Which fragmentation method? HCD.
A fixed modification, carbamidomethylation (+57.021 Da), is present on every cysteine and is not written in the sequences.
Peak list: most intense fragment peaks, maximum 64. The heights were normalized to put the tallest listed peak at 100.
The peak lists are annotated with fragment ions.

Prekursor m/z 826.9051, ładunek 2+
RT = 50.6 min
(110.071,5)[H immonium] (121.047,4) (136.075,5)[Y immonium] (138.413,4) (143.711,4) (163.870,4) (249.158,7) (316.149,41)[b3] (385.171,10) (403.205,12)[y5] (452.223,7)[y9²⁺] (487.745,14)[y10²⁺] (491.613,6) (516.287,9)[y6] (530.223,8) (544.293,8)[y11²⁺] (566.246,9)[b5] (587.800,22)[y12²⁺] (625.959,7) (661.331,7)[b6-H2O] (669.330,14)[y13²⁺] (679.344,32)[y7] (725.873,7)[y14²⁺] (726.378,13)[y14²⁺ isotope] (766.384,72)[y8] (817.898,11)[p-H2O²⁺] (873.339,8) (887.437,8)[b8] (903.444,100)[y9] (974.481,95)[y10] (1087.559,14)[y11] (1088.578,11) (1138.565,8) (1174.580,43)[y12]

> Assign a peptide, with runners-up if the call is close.
SDLYSLAHSYLGGGGR
Estimated probability: 99%